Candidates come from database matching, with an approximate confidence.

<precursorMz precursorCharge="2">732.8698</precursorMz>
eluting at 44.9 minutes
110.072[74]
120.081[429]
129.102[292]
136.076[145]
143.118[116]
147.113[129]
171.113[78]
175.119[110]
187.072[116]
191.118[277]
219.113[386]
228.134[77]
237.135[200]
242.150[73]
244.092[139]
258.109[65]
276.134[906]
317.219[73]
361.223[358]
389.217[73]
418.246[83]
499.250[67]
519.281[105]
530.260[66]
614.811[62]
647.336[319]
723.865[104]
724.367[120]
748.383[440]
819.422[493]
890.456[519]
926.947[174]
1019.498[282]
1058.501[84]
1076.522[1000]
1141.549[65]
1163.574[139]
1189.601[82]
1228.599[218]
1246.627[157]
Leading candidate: FAGLGEAATGASDAVK, very high, 99%
Modifications: none | Chemical formula: C63H101N17O23 | Precursor error: -0.4 ppm | Bond coverage: 11 of 15 | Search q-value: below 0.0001 | Protein's organism: Paracoccus denitrificans | Measured neutral mass: 1463.725 Da
Marked peaks: immonium F 120.081; y1-H2O+ 129.102; internal GL-CO 143.118; y1+ 147.113; internal GL 171.113; internal GE 187.072; a2+ 191.118; b2+ 219.113; internal GLG 228.134; internal AGL 242.150; internal GEA 258.109; b3+ 276.134; y3+ 317.219; a4+ 361.223; b4+ 389.217; y5+ 519.281; y14-H2O++ 614.811; y7+ 647.336; precursor-H2O++ 723.865; precursor-H2O++ 13C 724.367; y8+ 748.383; y9+ 819.422; y10+ 890.456; y11+ 1019.498; y12-H2O+ 1058.501; y12+ 1076.522; y13+ 1189.601; y14+ 1246.627

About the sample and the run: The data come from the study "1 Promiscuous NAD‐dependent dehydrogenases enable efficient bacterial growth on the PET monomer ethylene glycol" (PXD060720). Material from Paracoccus denitrificans SD1 was analysed. Conditions of this sample: material: cells. Digestion: trypsin. The mass spectrometer used was Orbitrap Exploris 480, with HCD as the fragmentation method.